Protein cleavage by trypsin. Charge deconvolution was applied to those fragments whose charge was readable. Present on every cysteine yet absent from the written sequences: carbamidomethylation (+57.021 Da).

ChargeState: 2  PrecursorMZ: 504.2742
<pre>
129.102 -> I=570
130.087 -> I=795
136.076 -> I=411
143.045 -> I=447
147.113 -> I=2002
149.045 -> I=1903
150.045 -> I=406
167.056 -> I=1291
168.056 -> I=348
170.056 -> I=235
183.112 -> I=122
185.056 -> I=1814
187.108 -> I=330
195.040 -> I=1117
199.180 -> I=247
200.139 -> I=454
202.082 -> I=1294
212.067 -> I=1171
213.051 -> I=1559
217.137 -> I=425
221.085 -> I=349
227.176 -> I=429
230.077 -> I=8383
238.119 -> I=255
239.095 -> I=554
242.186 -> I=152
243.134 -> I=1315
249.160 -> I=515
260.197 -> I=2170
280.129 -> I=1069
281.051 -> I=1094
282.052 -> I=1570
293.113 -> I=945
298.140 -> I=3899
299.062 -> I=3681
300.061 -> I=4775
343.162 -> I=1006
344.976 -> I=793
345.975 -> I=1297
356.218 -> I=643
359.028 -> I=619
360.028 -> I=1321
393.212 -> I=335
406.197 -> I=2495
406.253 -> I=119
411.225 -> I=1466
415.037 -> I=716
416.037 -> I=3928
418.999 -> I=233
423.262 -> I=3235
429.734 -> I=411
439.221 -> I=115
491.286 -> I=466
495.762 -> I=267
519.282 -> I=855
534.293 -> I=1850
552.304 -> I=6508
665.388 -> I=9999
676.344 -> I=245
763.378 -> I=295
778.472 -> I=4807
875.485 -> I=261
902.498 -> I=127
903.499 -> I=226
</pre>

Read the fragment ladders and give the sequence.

The precursor appears at m/z 504.2742 with charge 2+; its neutral mass is 1006.534 Da.

y ladder, starting at 19.018 for water plus a proton, read from the C-terminus:
y1 147.113: +128.095 = K
y2 260.197: +113.084 = L/I
y3 423.262: +163.065 = Y
y4 552.304: +129.042 = E
y5 665.388: +113.084 = L/I
y6 778.472: +113.084 = L/I
MH+ - last y ion: 229.07 = a gap that could be D + N

b series, N-terminal end first, starting from the mass of a proton (1.007):
b2 230.077: +229.070 = a gap that could be D + N
b3 343.162: +113.085 = L/I

Partial sequence: (229.070 Da)LLEYLK. Read L as L or I.

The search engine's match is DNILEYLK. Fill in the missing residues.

229.070 Da is DN, whose residues add up to 229.070.
The whole peptide comes to 1006.534 Da, against 1006.534 measured.

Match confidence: confident, 99%
Annotation: 665.39 y5; 230.08 b2; 552.30 y4; 778.47 y6; 423.26 y3; 406.20 int. LEY; 260.20 y2; 147.11 y1; 534.29 y4-H2O; 213.05 b2-NH3; 243.13 int. LE; 202.08 a2; 212.07 b2-H2O; 343.16 b3; 293.11 int. EY; 519.28 int. ILEY; 130.09 y1-NH3; 356.22 int. ILE; 129.10 y1-H2O; 227.18 int. IL; 136.08 immonium Y; 495.76 parent-NH3++; 875.49 y7-NH3; 199.18 int. IL-CO; 242.19 y2-H2O; 439.22 b4-NH3